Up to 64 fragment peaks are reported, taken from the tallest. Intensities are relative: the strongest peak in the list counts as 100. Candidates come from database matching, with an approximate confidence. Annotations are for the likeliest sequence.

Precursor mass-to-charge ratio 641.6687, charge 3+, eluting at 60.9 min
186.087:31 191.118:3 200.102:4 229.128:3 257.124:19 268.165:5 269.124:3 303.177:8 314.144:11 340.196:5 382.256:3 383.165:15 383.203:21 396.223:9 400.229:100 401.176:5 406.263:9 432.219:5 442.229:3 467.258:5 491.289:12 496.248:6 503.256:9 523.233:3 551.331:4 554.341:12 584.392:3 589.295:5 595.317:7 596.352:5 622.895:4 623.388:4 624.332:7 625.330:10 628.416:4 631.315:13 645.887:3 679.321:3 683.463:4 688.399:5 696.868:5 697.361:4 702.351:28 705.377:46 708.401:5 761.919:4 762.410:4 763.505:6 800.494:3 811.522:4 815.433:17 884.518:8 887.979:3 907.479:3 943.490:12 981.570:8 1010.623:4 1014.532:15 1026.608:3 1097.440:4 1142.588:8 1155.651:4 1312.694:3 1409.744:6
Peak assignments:
m/z 303.177: y2
m/z 432.219: y3
m/z 503.256: y4
m/z 631.315: y5
m/z 702.351: y6
m/z 815.433: y7
m/z 943.490: y8
m/z 1014.532: y9
m/z 1142.588: y10
m/z 1312.694: y12
m/z 1409.744: y13
m/z 705.377: y13++
m/z 761.919: y14++
m/z 186.087: b2
m/z 257.124: b3
m/z 314.144: b4
m/z 401.176: b5
m/z 696.868: y13-NH3++
m/z 383.165: b5-H2O
m/z 496.248: b6-H2O
m/z 229.128: a3
m/z 200.102: QA internal
m/z 268.165: LPG internal
m/z 396.223: PGLQ internal
m/z 467.258: PGLQA internal
m/z 595.317: PGLQAQ internal
Assignment: (carb)-AAAGSLPGLQAQLAQAEQR
Estimated confidence: 99%
Not ruled out: none in contention
Modified residues: carbamylation on the N-terminus
Precursor mass error: -6.6 ppm
Explained intensity: 50%
From protein: FYVE and coiled-coil domain-containing protein 1 (FYCO1, Q9BQS8)
Taxon: Homo sapiens
Neutral mass: 1921.984 Da

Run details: Species sampled: Homo sapiens. Recorded for this sample: strain: BT-474; material: cultured breast cancer cells; extract: full proteome, hydrophilic strong anion exchange fractionation; fraction: 4. The protein sample was treated with trypsin for digestion. Fragmentation | HCD.